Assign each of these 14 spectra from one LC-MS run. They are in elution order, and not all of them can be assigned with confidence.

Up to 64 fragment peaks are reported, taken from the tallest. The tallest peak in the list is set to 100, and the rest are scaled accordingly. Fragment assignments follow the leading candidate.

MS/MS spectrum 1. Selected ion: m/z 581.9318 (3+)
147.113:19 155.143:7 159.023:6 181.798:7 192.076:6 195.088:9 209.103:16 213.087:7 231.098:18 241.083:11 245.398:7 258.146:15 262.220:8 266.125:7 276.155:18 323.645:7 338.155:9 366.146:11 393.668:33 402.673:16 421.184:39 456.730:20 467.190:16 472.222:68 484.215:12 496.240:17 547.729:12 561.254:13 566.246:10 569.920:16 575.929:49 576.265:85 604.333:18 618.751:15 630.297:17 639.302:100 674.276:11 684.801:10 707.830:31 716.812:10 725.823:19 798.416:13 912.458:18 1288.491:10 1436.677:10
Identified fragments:
  147.113 y1 +K
  276.155 y2 +E
  604.333 y6
  798.416 y8 +GH
  912.458 y10 +GG
  456.730 y10(2+)
  639.302 y15(2+)
  707.830 y16(2+) +H
  472.222 y16(3+)
  467.190 b4
  258.146 y2-H2O
  630.297 y15-H2O(2+)
  241.083 b2-H2O
  618.751 b15-H2O(2+)
  725.823 b17-H2O(2+)
  231.098 a2
  575.929 parent-H2O(3+)
  195.088 internal HG
  209.103 internal AH
  266.125 internal AHG
  576.265 parent-H2O(3+) iso1
Candidate sequences: {"EEAHGGGGHGGGHGGLTEK": 0.90}
Modified residues: none | Chemical formula: C70H106N26O27 | Matched intensity: 66% | Neutral mass: 1742.774 Da | Order taken from the database: E1-A3, G5-H9, G12-H13, G14-T17

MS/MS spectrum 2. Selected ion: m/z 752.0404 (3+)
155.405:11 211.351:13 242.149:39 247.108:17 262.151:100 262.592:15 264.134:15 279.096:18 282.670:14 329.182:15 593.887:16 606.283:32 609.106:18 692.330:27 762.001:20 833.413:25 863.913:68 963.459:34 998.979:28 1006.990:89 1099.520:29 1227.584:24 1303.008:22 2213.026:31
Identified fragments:
  262.151 y2 +SR
  606.283 y6
  833.413 y8 +NI
  1099.520 y10 +HE
  1227.584 y11 +Q
  692.330 y13(2+) +GV
  963.459 y18(2+)
  1006.990 y19(2+) +S
  242.149 b2 +LQ
  329.182 b3 +S
Candidate sequences: {"LQSTVDNLGVQHENISAAN[Deamidated]SR": 0.90}
Modified residues: deamidation on N19 | Chemical formula: C92H152N30O36 | Matched intensity: 58% | Neutral mass: 2253.099 Da | Order taken from the database: L1-Q2, T4-L8, G9-V10, H12-E13, N14-I15, S16-N19, S20-R21

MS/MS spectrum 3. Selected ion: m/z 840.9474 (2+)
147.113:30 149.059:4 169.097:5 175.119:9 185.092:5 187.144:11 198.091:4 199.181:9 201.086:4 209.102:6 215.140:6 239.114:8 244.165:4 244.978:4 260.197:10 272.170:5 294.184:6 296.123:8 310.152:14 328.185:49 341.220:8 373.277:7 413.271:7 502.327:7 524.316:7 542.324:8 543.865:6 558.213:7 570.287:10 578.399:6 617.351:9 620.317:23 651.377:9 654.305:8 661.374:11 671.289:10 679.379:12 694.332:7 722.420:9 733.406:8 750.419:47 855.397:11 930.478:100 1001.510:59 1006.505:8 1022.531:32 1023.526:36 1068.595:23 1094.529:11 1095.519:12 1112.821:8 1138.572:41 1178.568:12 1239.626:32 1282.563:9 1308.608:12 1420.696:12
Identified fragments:
  147.113 y1 +K
  260.197 y2 +L
  373.277 y3 +L
  502.327 y4 +E
  617.351 y5 +D
  930.478 y8 +PSE
  1001.510 y9 +A
  1138.572 y10 +H
  1239.626 y11 +T
  620.317 y11(2+)
  733.406 y13(2+) +LI
  328.185 b3 +VDL
  542.324 b5 +IT
  679.379 b6 +H
  750.419 b7 +A
  1178.568 b11
  654.305 b12(2+) +E
  1420.696 b13 +L
  524.316 b5-H2O
  661.374 b6-H2O
  722.420 a7
  169.097 internal AP
  185.092 internal PS
  187.144 internal IT-CO
  209.102 internal HA
  215.140 internal IT
  239.114 internal TH
  310.152 internal THA
  671.289 internal PSEDEL
Candidate sequences: {"VDLITHAPSEDELLK as its M+1 isotope": 0.99}
Modified residues: none | Chemical formula: C74H122N18O26 | Matched intensity: 67% | Neutral mass: 1679.880 Da (M+1 peak) | Order taken from the database: V1-D2, P8-E10

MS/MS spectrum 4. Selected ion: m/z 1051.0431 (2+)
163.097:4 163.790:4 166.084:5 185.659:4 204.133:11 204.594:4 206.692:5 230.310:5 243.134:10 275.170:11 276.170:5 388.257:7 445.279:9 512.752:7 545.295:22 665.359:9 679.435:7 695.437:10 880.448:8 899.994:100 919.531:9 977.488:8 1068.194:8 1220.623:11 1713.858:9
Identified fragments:
  204.133 y2 +GK
  275.170 y3 +A
  388.257 y4 +L
  445.279 y5 +G
  665.359 y7 +GY
  880.448 y9 +SQ
  899.994 y17(2+)
  1220.623 b11
  977.488 b19(2+)
  545.295 y11-NH3(2+)
Candidate sequences: {"GEDPPRVDQLISQGYGLAGK as its M+1 isotope": 0.90}
Modified residues: none | Chemical formula: C91H146N26O31 | Matched intensity: 67% | Neutral mass: 2100.072 Da (M+1 peak) | Order taken from the database: G1-D3, P4-I11, S12-Q13, G14-Y15

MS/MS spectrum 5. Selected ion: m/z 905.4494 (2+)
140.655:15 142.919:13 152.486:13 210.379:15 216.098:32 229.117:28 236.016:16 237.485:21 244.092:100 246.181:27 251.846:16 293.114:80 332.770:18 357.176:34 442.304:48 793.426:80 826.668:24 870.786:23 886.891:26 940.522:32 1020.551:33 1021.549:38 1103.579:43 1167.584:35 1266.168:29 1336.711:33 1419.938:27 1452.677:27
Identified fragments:
  793.426 y7
  1020.551 y9 +LN
  1167.584 y10 +M[Oxidation]
  244.092 b2 +NE
  357.176 b3 +I
  1103.579 y10-CH4SO
  216.098 a2
  1021.549 y9 iso1
Candidate sequences: {"NEIDAVM[Oxidation]LNPSTIYGR as its M+1 isotope": 0.90}
Modified residues: oxidation on M7 | Chemical formula: C77H125N21O27S | Matched intensity: 43% | Neutral mass: 1808.884 Da (M+1 peak) | Order taken from the database: N1-E2, D4-V6, L8-N9, P10-R16

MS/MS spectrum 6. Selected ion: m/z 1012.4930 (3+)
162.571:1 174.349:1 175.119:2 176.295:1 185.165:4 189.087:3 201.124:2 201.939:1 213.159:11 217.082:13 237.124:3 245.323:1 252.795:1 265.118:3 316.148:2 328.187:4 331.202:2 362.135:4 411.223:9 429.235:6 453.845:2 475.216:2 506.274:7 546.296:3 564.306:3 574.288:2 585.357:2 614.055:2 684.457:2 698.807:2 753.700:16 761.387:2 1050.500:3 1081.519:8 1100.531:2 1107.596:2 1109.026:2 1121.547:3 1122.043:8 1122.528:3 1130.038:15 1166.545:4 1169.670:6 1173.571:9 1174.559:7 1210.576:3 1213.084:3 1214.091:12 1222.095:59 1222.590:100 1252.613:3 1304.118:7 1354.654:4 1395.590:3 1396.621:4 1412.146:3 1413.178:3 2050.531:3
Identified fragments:
  175.119 y1 +R
  506.274 y4 +VMT
  1050.500 y9
  1081.519 y19(2+)
  1130.038 y20(2+) +P
  1173.571 y21(2+) +S
  1222.095 y22(2+) +P
  213.159 b2 +LV
  328.187 b3 +D
  429.235 b4 +T
  1213.084 y22-H2O(2+)
  411.223 b4-H2O
  574.288 b5-H2O
  185.165 a2
  1222.590 y22(2+) iso1
Candidate sequences: {"LVDTYPSPPTQVNWLGTDESGRDVMTR as its M+1 isotope": 0.90}
Modified residues: none | Chemical formula: C131H204N36O45S | Matched intensity: 61% | Neutral mass: 3034.457 Da (M+1 peak) | Order taken from the database: L1-V2, P9-D18, E19-D23, V24-T26

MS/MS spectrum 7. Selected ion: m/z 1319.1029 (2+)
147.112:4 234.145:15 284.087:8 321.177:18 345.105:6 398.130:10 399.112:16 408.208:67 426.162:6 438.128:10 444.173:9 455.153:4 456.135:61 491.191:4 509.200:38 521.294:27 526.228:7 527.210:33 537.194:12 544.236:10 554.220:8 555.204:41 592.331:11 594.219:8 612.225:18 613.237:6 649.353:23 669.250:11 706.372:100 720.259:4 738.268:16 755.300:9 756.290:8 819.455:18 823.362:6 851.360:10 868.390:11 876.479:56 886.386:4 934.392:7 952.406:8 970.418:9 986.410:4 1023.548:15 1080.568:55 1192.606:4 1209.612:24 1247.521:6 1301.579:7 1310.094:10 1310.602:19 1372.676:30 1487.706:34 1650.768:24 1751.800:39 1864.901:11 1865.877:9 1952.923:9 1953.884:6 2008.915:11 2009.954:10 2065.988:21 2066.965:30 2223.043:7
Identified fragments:
  147.112 y1 +K
  234.145 y2 +S
  321.177 y3 +S
  408.208 y4 +S
  521.294 y5 +I
  592.331 y6 +A
  649.353 y7 +G
  706.372 y8 +G
  819.455 y9 +I
  876.479 y10 +G
  1023.548 y11 +F
  1080.568 y12 +G
  1209.612 y13 +E
  1372.676 y14 +Y
  1487.706 y15 +D
  1650.768 y16 +Y
  1751.800 y17 +T
  1864.901 y18 +I
  2065.988 y21 +GGS
  886.386 b10
  284.087 b3-NH3
  398.130 b4-H2O
  399.112 b4-NH3
  455.153 b5-H2O
  456.135 b5-NH3
  554.220 b6-H2O
  555.204 b6-NH3
  612.225 b7-NH3
  669.250 b8-NH3
  755.300 b9-H2O
  756.290 b9-NH3
  868.390 b10-H2O
  970.418 b11-NH3
  1247.521 b13-H2O
  1310.094 parent-H2O(2+)
  1310.602 parent-NH3(2+)
  345.105 internal N[Deamidated]GDG
Candidate sequences: {"QN[Deamidated]GDGVGGSITYDYEGFGIGGAISSSK": 0.99}
Modified residues: deamidation on N2 | Chemical formula: C113H169N29O44 | Matched intensity: 74% | Neutral mass: 2636.191 Da | Order taken from the database: Q1-V6, G7-S9

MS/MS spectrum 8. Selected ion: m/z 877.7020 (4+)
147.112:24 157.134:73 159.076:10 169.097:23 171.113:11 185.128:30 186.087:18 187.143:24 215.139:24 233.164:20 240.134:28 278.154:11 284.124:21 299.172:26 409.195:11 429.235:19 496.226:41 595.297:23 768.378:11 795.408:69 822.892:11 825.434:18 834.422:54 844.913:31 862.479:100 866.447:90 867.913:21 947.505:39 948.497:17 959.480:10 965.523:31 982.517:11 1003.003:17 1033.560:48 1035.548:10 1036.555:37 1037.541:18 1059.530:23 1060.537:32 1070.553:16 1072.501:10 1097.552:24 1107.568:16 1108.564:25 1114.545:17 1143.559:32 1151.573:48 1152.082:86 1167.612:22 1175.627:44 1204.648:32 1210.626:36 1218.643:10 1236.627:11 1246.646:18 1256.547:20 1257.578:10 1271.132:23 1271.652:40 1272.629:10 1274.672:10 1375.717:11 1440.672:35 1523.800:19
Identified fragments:
  147.112 y1 +K
  278.154 y2 +M
  409.195 y3 +M
  496.226 y4 +S
  595.297 y5 +V
  795.408 y7 +SL
  866.447 y8 +A
  965.523 y9 +V
  1036.555 y10 +A
  1204.648 y12 +PA
  1033.560 y20(2+)
  185.128 b2 +AL
  299.172 b3 +N
  1440.672 b13
  1151.573 b21(2+)
  1271.132 b24(2+) +PAA
  947.505 y9-H2O
  948.497 y9-NH3
  1072.501 b10-NH3
  157.134 a2
  159.076 internal AS
  169.097 internal PA
  171.113 internal AV
  240.134 internal PAA
  284.124 internal DPA
  1152.082 b21(2+) iso1
Candidate sequences: {"ALNSDNVEVFVHDPRPVPTVDPAAVASLVSMMK as its M+2 isotope": 0.90}
Modified residues: none | Chemical formula: C154H249N41O48S2 | Matched intensity: 51% | Neutral mass: 3506.779 Da (M+2 peak) | Order taken from the database: A1-L2, S4-D13, P14-D21, P22-A23, S27-L28

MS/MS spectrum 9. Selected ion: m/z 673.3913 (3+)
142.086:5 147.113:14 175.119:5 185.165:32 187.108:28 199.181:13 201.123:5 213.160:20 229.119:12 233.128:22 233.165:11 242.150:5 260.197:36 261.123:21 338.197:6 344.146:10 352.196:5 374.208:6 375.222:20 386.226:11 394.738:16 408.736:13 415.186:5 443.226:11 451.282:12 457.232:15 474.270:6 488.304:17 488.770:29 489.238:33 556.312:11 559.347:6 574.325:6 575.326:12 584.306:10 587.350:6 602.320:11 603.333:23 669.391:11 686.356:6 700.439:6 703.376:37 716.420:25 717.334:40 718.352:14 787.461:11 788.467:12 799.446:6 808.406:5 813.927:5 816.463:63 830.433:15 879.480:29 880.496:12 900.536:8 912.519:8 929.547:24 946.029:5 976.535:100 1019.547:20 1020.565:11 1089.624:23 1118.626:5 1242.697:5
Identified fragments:
  147.113 y1 +K
  260.197 y2 +I
  375.222 y3 +D
  488.304 y4 +I
  603.333 y5 +D
  716.420 y6 +L
  879.480 y7 +Y
  976.535 y8 +P
  488.770 y8(2+)
  1089.624 y9 +L
  575.326 b4
  703.376 b5 +Q
  352.196 b5(2+)
  816.463 b6 +L
  408.736 b6(2+)
  929.547 b7 +I
  686.356 b5-NH3
  912.519 b7-NH3
  233.165 a2
  788.467 a6
  201.123 internal LD-CO
  229.119 internal LD
  233.128 internal PY-CO
  242.150 internal QL
  261.123 internal PY
  344.146 internal DID
  374.208 internal LPY
  443.226 internal K[Carboxymethyl]QQ
  457.232 internal LDID
  489.238 internal PYLD
  556.312 internal IK[Carboxymethyl]QQ
  602.320 internal PYLDI
Candidate sequences: {"FIK[Carboxymethyl]QQLILPYLDIDIK": 0.70, "something else": 0.30}
Neutral mass: 2017.152 Da

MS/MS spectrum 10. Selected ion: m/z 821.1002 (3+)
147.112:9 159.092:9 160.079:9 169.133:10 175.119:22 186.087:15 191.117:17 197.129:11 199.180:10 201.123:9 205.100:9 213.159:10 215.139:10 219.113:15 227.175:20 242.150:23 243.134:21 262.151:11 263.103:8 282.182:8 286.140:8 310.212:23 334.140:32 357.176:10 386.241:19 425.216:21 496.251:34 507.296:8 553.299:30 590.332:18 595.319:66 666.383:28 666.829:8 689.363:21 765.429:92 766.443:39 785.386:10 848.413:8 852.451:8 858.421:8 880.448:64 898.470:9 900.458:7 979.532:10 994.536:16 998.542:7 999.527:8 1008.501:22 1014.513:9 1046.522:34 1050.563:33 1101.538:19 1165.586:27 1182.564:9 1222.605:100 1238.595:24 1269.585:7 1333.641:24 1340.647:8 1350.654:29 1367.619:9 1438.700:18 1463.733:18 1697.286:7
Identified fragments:
  175.119 y1 +R
  262.151 y2 +S
  425.216 y3 +Y
  496.251 y4 +A
  595.319 y5 +V
  765.429 y7 +GI
  880.448 y8 +D
  1050.563 y10 +GL
  1165.586 y11 +N[Deamidated]
  1222.605 y12 +G
  1350.654 y13 +Q
  785.386 b8
  898.470 b9 +L
  1333.641 y13-NH3
  666.829 y13-H2O(2+)
  979.532 b10-H2O
  205.100 a2
  169.133 internal PV-CO
  186.087 internal QG
  197.129 internal PV
  213.159 internal VL
  242.150 internal IQ
  286.140 internal GDL
  310.212 internal PVL
  357.176 internal LAGD
  553.299 internal PVLAGD
Candidate sequences: {"MTPVLAGDLVIQGN[Deamidated]GLDGIVAYSR as its M+1 isotope": 0.90}
Modified residues: deamidation on N14 | Chemical formula: C108H178N28O35S | Matched intensity: 56% | Neutral mass: 2460.279 Da (M+1 peak) | Order taken from the database: M1-D8, V10-I11, G15-L16, G18-I19

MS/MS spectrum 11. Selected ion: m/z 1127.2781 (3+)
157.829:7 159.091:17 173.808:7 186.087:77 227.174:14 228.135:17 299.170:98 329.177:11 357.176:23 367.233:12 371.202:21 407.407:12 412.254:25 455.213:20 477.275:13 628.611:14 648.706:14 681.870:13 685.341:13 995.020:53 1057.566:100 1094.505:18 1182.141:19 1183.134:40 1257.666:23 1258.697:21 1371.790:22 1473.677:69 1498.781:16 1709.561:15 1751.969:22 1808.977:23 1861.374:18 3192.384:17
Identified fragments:
  371.202 y3 +SHK
  1057.566 y9
  1257.666 y11 +SI
  1751.969 y16
  1808.977 y17 +G
  186.087 b2 +GQ
  299.170 b3 +L
  412.254 b4 +L
  227.174 internal LL
  228.135 internal VQ
  455.213 internal PLDE
  159.091 imm(W)
Candidate sequences: {"GQLLVGVWYPLDEVGPGVQISIPEAIYLSHK as its M+2 isotope": 0.90}
Modified residues: none | Chemical formula: C159H245N37O44 | Matched intensity: 51% | Neutral mass: 3378.812 Da (M+2 peak) | Order taken from the database: G1-Q2, V5-V14, P16-I20, S21-I22, P23-L28, S29-K31

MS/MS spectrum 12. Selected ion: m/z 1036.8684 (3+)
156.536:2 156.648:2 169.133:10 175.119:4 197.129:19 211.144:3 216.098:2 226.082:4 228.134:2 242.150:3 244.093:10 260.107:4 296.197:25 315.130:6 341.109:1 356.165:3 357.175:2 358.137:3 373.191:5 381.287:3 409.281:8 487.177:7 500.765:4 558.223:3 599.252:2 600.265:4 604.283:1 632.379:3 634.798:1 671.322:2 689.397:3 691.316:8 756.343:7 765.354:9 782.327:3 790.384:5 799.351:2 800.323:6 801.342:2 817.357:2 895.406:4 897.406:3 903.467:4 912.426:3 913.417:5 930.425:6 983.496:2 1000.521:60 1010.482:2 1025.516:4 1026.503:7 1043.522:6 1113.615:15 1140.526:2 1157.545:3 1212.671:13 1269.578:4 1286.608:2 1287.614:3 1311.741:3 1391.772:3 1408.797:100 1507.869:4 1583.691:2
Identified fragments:
  175.119 y1 +R
  604.283 y4 +WQD
  691.316 y5 +S
  790.384 y6 +V
  903.467 y7 +L
  1000.521 y8 +P
  500.765 y8(2+)
  1113.615 y9 +L
  1212.671 y10 +V
  1311.741 y11 +V
  1408.797 y12 +P
  1507.869 y13 +V
  260.107 b2 +QM
  373.191 b3 +L
  817.357 b7
  930.425 b8 +L
  1043.522 b9 +L
  1286.608 b11 +NE
  983.496 y8-NH3
  1391.772 y12-NH3
  356.165 b3-NH3
  599.252 b5-NH3
  799.351 b7-H2O
  800.323 b7-NH3
  912.426 b8-H2O
  913.417 b8-NH3
  1025.516 b9-H2O
  1026.503 b9-NH3
  1140.526 b10-NH3
  1269.578 b11-NH3
  1583.691 b14-NH3
  169.133 internal VP-CO
  197.129 internal VP
  211.144 internal LP
  216.098 internal QD-CO
  228.134 internal LN
  242.150 internal LQ
  244.093 internal QD
  296.197 internal VPV
  315.130 internal NEA
  357.175 internal LQD
  358.137 internal QDN
  409.281 internal PVVL
  487.177 internal NENE
  1287.614 b11 iso1
Candidate sequences: {"QMLQDNSLLNENEAVPVVLPLVSWQDR as its M+1 isotope": 0.99}
Modified residues: none | Chemical formula: C136H219N37O44S | Matched intensity: 86% | Neutral mass: 3107.583 Da (M+1 peak) | Order taken from the database: Q1-M2, Q4-S7, N10-E11, N12-A14, W24-D26

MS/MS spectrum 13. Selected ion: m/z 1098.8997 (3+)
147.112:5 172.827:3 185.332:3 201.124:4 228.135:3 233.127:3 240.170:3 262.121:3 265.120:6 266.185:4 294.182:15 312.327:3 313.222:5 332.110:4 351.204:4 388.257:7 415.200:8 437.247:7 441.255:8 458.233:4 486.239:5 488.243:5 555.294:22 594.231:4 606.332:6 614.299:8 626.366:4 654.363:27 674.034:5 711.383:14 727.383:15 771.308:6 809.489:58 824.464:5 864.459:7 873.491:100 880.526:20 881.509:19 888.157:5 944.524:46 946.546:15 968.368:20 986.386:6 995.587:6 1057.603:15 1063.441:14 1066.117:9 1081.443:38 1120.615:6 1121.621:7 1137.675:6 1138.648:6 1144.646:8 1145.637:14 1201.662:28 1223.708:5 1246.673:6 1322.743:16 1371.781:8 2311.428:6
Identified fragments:
  147.112 y1 +K
  388.257 y4 +GAI
  606.332 y6 +M[Oxidation]A
  873.491 y9 +PGL
  437.247 y9(2+)
  944.524 y10 +A
  1057.603 y11 +L
  1144.646 y12 +S
  1201.662 y13 +G
  1371.781 y15 +GL
  986.386 b9
  313.222 y3-H2O
  809.489 y9-CH4SO
  880.526 y10-CH4SO
  1145.637 y24-H2O(2+)
  968.368 b9-H2O
  1081.443 b10-H2O
  265.120 a2
  201.124 internal SL
  228.135 internal GLG
  262.121 internal FN
  294.182 internal PPV
  332.110 internal SED
  415.200 internal PGLM[Oxidation]
  486.239 internal PGLM[Oxidation]A
  555.294 internal PPVFN
  654.363 internal PPVFNV
Candidate sequences: {"EYFSEDGGTLPPVFNVGLGLGSLAPGLM[Oxidation]AGAIK as its M+1 isotope": 0.90}
Modified residues: oxidation on M28 | Chemical formula: C150H233N35O46S | Matched intensity: 68% | Neutral mass: 3293.677 Da (M+1 peak) | Order taken from the database: E1-T9, L10-L18, G19-L20, P25-L27, M28-A29, G30-I32

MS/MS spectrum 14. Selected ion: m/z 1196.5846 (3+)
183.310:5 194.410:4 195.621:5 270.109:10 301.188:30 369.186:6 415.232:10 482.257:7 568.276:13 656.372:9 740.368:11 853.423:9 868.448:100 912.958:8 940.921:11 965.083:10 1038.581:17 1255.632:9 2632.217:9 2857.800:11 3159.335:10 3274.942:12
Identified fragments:
  301.188 y3 +PGK
  415.232 y4 +N
  656.372 y6 +IQ
  868.448 y8 +PD
  482.257 y9-H2O(2+)
  270.109 internal PGD
  568.276 internal PDIQN
Candidate sequences: {"DSVYEQTTIQVEPGDLVFFYTDGIPDIQNPGK as its M+2 isotope": 0.60, "something else": 0.40}
Neutral mass: 3586.732 Da (M+2 peak)

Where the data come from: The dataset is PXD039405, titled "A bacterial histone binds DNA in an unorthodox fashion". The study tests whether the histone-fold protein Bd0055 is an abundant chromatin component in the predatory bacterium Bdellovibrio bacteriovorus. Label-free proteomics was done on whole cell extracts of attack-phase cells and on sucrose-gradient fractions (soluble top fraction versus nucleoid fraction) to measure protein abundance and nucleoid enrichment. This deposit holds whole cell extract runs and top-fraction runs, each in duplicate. Experimental condition: organism: Bdellovibrio bacteriovorus; material: cells; extract: whole cell extract; method: Q Exactive, HCD, 120 min gradient. Protein cleavage by trypsin. Frag. method: HCD.